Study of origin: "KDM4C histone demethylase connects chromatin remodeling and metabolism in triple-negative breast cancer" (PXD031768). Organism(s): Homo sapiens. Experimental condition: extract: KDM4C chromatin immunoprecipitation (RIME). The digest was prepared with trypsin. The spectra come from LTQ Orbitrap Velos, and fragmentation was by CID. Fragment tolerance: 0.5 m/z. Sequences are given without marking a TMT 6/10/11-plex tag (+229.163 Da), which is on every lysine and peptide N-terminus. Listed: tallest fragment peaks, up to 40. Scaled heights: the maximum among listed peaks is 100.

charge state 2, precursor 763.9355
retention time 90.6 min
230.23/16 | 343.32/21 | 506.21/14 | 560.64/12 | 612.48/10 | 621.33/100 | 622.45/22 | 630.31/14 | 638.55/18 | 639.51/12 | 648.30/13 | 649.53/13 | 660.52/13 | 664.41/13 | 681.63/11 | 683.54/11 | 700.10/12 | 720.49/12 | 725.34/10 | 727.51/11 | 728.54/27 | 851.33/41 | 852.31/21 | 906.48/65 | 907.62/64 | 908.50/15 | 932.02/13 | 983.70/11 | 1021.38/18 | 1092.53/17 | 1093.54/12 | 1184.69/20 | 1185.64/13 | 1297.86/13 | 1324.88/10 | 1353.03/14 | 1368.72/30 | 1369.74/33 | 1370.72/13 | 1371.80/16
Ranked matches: {"LYDMVLQFLR": "very high"}
Monoisotopic mass: 1525.8530 Da
Matched intensity: 44%
Bonds covered: 5 of 9
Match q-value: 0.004
Protein match: Negative elongation factor B (NELFB, Q8WX92)
Stretches of unproven order: M4-V5, L6-Q7, F8-R10
Matched peaks: 343.32 b1; 506.21 b2; 621.33 b3; 622.45 b3 iso1; 851.33 b5; 852.31 b5 iso1; 906.48 y7; 1021.38 y8; 1092.53 b7; 1093.54 b7 iso1; 1184.69 y9; 1185.64 y9 iso1